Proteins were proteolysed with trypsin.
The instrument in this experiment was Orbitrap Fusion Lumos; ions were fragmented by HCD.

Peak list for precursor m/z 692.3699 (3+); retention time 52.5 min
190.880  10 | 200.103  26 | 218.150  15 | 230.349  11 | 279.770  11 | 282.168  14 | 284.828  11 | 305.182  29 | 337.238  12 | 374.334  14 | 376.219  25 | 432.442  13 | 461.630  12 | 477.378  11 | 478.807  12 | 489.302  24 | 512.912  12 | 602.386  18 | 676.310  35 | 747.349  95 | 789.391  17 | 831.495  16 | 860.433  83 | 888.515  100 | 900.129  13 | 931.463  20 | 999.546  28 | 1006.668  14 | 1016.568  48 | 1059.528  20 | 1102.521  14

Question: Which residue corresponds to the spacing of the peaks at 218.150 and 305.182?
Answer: Spacing 87.032 -> serine (S), residue mass 87.032.

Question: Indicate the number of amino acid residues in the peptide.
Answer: It has 21 residues.

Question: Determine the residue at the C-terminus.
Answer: Residue: lysine (K).

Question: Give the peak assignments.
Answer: [(218.150, "y2 +AK"), (305.182, "y3 +S"), (376.219, "y4 +A"), (489.302, "y5 +L"), (602.386, "y6 +L"), (831.495, "y8 +TQ"), (888.515, "y9 +G"), (1016.568, "y10 +Q"), (676.310, "b7"), (747.349, "b8 +A"), (860.433, "b9 +I"), (931.463, "b10 +A"), (1059.528, "b11 +Q"), (999.546, "y10-NH3"), (200.103, "int. AQ")]

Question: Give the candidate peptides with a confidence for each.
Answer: APTGFMAAIAQQGTQLLASAK
Probability correct: 99%

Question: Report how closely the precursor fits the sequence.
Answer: That is an error of -0.1 ppm, since the calculated m/z is 692.3700.

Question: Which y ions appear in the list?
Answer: y2, y3, y4, y5, y6, y8, y9 and y10.